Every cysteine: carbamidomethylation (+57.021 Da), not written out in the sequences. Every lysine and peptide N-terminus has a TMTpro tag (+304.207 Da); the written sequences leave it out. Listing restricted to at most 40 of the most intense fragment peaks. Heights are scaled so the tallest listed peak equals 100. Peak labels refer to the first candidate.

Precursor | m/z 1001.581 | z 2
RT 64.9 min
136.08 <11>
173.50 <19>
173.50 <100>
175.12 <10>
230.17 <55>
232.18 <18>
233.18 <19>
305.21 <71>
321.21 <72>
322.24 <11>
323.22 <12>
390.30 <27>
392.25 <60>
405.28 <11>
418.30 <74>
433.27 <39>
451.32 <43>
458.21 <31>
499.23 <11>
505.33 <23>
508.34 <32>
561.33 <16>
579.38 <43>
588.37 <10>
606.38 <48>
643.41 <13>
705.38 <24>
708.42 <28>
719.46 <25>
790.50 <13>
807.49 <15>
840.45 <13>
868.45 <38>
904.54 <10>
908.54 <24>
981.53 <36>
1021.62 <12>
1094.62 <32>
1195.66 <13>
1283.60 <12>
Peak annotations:
y1 +K: 451.32
y2 +G: 508.34
y3 +A: 579.38
y4 +E: 708.42
y5 +V: 807.49
y6 +T: 908.54
y7 +L: 1021.62
b1 +Q: 433.27
b2 +Q: 561.33
b4 +GS: 705.38
b5 +Y: 868.45
b6 +I: 981.53
b7 +L: 1094.62
b8 +T: 1195.66
a1: 405.28
a5: 840.45
Y immonium: 136.08
whole tag: 305.21
Proposed peptide: QQGSYILTVEAGK - almost certain, 99%
Intensity explained: 43%
Bonds covered: 11 of 12
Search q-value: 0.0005
Measured neutral mass: 2001.147 Da
Order not shown by the fragments: G3-S4

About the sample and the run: The sample was sourced from Rattus norvegicus. Conditions of this sample: material: whole brain. Protease used: trypsin. The spectra come from Orbitrap Fusion, and fragmentation was by HCD.